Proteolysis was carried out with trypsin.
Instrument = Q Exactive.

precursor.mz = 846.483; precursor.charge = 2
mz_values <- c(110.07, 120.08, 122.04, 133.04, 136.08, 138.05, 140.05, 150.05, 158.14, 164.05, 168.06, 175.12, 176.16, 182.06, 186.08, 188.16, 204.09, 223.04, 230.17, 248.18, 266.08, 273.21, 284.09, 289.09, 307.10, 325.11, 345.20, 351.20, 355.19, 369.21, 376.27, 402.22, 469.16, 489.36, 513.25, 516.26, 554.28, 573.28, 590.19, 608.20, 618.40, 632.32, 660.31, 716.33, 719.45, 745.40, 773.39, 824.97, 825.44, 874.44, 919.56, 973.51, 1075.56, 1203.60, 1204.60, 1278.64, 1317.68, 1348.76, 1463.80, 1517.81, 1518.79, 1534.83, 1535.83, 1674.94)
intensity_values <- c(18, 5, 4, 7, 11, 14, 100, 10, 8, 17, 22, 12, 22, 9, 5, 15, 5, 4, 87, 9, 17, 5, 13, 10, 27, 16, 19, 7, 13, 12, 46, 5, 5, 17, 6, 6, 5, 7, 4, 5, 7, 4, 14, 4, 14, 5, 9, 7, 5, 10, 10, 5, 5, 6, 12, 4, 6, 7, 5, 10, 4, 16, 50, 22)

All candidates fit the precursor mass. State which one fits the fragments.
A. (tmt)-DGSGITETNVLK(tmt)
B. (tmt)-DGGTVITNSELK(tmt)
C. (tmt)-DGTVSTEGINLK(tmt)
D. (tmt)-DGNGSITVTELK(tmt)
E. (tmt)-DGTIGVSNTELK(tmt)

It's D: (tmt)-DGNGSITVTELK(tmt). The b and y ion matches total 5 for A, 6 for B, 5 for C, 14 for D and 8 for E.

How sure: 99%
Peak labels: 376.27 y1 +K(tmt) | 489.36 y2 +L | 618.40 y3 +E | 719.45 y4 +T | 919.56 y6 +TV | 345.20 b1 +(tmt)-D | 402.22 b2 +G | 516.26 b3 +N | 573.28 b4 +G | 660.31 b5 +S | 773.39 b6 +I | 874.44 b7 +T | 973.51 b8 +V | 1203.60 b10 +TE | 632.32 a5 | 745.40 a6 | 230.17 whole tag